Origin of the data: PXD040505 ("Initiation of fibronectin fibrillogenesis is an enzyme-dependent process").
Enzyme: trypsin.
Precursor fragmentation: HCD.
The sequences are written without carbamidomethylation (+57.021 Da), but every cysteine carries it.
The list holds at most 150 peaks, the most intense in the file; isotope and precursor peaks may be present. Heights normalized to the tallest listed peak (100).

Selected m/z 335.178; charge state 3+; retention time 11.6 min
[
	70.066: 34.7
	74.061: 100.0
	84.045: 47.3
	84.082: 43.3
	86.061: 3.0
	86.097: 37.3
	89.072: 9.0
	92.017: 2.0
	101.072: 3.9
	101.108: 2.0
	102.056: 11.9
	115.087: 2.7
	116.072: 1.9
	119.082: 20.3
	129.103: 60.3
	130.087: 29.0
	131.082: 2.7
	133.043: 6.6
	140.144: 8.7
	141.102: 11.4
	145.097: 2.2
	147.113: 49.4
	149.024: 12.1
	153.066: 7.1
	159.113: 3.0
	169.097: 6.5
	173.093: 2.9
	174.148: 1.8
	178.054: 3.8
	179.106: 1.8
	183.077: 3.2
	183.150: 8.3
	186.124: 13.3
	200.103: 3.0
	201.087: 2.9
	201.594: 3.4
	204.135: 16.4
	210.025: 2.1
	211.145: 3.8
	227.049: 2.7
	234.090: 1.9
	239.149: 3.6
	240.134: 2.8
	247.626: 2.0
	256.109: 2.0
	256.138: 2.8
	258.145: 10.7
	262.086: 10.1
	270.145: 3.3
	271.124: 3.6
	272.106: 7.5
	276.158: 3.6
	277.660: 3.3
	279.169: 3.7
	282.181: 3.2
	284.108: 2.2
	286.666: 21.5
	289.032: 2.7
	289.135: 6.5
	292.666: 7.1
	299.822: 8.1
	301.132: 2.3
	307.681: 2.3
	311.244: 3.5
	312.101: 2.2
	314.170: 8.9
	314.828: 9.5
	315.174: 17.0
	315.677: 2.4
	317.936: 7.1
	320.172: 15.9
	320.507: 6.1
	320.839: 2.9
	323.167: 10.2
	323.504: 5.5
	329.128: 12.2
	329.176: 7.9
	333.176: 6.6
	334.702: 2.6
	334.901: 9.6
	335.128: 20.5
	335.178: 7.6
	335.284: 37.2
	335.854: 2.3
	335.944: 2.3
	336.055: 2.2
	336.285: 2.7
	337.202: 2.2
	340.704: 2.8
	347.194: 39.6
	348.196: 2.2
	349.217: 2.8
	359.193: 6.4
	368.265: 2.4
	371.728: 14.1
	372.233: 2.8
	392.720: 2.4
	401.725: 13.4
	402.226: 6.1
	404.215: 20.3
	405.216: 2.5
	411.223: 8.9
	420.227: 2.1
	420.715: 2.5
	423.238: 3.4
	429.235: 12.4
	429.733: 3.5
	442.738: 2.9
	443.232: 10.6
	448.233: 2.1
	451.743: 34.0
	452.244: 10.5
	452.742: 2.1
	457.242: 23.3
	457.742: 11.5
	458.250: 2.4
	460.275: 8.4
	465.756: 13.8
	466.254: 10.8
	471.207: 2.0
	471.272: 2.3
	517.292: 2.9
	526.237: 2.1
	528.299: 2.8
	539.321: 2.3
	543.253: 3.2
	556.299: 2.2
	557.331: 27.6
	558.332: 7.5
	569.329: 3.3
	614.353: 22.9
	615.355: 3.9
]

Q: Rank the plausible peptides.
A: TALHYAAEK (confidence 95%)

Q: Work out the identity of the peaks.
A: [(147.113, "y1"), (74.061, "y1++"), (276.158, "y2"), (347.194, "y3"), (451.743, "y8++"), (173.093, "b2"), (423.238, "b4"), (329.176, "b6++"), (129.103, "y1-H2O"), (130.087, "y1-NH3"), (258.145, "y2-H2O"), (442.738, "y8-H2O++"), (443.232, "y8-NH3++"), (320.172, "b6-H2O++"), (145.097, "a2"), (335.178, "precursor+++"), (84.045, "Imm-E-H2O"), (84.082, "Imm-K-NH3"), (86.097, "Imm-L/I"), (101.108, "Imm-K"), (102.056, "Imm-E"), (348.196, "y3 iso1"), (452.244, "y8++ iso1"), (452.742, "y8++ iso2")]

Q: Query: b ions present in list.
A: b2, b4 and b6.

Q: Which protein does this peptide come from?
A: Ankyrin repeat and SOCS box protein 8 (ASB8, Q9H765), residues 88 to 96.

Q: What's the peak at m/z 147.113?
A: What appears at m/z 147.113 is y1, namely the last residue (K), charge 1+.

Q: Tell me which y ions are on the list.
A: y1, y2, y3 and y8.